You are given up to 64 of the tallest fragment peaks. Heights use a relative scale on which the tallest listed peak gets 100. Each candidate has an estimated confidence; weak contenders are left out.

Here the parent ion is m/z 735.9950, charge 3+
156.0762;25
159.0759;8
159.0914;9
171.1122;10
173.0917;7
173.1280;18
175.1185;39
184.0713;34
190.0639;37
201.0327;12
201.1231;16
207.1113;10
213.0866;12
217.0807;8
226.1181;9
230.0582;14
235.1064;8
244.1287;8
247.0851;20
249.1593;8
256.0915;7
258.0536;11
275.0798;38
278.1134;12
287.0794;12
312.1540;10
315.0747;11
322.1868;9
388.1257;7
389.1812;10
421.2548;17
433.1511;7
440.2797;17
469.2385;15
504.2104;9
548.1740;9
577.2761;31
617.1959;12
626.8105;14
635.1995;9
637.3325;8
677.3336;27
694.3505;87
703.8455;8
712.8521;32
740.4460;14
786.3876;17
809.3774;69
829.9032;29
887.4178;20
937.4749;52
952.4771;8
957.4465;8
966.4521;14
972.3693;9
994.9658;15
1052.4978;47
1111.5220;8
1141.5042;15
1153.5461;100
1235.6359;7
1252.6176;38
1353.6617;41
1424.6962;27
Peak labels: int GT 159.0759, int AT 173.0917, int TV-CO 173.1280, y1 175.1185, a1 190.0639, int TV 201.1231, int SF-CO 207.1113, int TD 217.0807, int SF 235.1064, int DK 244.1287, a2 247.0851, b2 275.0798, y2 322.1868, y3 421.2548, b4 433.1511, y8^2 469.2385, b5 548.1740, y10^2 577.2761, b6-H2O 617.1959, y11^2 626.8105, y5 637.3325, y12^2 677.3336, y6 694.3505, y13-H2O^2 703.8455, y13^2 712.8521, y14^2 786.3876, y7 809.3774, y15^2 829.9032, y16^2 887.4178, y8 937.4749, y18-H2O^2 957.4465, y18^2 966.4521, y19^2 994.9658, y9 1052.4978, y10 1153.5461, y11 1252.6176, y12 1353.6617, y13 1424.6962
Top hit: (cam)-C(cam)GGTDSFATVTDKDGSEVFR
Probability: 75%
Measured neutral mass: 2204.963 Da

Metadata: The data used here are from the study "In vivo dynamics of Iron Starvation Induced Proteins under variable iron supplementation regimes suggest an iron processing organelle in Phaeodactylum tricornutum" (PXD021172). The sample under study is from Phaeodactylum tricornutum. Experimental condition: material: cells. Peptides were produced with trypsin as the protease. Spectrometer: Q Exactive Plus.